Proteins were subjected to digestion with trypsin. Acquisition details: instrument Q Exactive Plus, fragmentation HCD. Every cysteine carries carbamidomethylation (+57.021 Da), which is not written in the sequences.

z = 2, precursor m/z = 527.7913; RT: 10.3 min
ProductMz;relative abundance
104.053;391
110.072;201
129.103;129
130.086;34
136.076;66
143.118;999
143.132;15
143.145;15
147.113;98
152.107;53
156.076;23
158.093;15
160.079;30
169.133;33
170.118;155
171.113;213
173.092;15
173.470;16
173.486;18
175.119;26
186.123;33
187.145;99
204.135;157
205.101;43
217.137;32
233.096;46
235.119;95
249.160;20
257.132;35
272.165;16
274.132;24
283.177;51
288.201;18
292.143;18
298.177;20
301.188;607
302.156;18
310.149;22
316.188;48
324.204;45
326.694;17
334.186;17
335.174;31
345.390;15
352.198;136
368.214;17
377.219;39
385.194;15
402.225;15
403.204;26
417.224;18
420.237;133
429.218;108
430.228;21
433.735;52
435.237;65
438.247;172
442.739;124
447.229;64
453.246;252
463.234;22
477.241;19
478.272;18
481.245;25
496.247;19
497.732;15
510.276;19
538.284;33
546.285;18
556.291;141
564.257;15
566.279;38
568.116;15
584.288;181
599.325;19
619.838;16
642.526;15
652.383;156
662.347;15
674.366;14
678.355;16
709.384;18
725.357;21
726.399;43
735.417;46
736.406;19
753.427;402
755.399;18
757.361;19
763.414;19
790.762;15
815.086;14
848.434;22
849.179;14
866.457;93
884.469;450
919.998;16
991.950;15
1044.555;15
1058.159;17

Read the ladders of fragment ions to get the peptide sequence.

Neutral mass 1053.568 Da (precursor m/z 527.7913, 2+).

Stepping through the y ions from the C-terminus, beginning from water plus a proton (19.018):
y1 147.113: +128.095 = K
y2 204.135: +57.022 = G
y3 301.188: +97.053 = P
y4 438.247: +137.059 = H
y? 652.383: +214.136 = a mass that would fit L/I + T
y? 753.427: +101.044 = T
y? 884.469: +131.042 = M
Delta mass, final y ion to intact peptide (MH+): 170.11 = a mass that would fit A + V, or G + L/I

The b-ion series, read from the N-terminus, with a start of 1.007 (one proton):
b2 171.113: +170.106 = a mass that would fit A + V, or G + L/I
b3 302.156: +131.043 = M
b4 403.204: +101.048 = T

These steps get as far as <gap 170.106>MT<gap 214.136>HPGK, leaving the gaps open.

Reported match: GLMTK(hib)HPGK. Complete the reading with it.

Gap 170.106 -> GL (170.106)
Gap 214.136 -> K(hib) (214.132)
The whole peptide comes to 1053.564 Da, against 1053.568 measured.

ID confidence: 0.90
Assignments: 104.053 imm(M), 110.072 imm(H), 129.103 y1-H2O, 130.086 y1-NH3, 143.118 a2, 147.113 y1, 171.113 b2, 186.123 y2-H2O, 204.135 y2, 205.101 internal MT-CO, 233.096 internal MT, 235.119 internal HP, 283.177 y3-H2O, 292.143 internal HPG, 298.177 internal TK(hib)-H2O, 301.188 y3, 302.156 b3, 316.188 internal TK(hib), 324.204 internal K(hib)H-CO, 326.694 y5++, 352.198 internal K(hib)H, 368.214 y6-H2O++, 377.219 y6++, 385.194 b4-H2O, 403.204 b4, 417.224 b7-H2O++, 420.237 y4-H2O, 429.218 internal MTK(hib)-H2O, 433.735 y7-H2O++, 435.237 internal TK(hib)H-H2O, 438.247 y4, 442.739 y7++, 447.229 internal MTK(hib), 453.246 internal TK(hib)H, 584.288 internal MTK(hib)H, 599.325 b5-H2O, 652.383 y5, 735.417 y6-H2O, 736.406 y6-NH3, 753.427 y6, 866.457 y7-H2O, 884.469 y7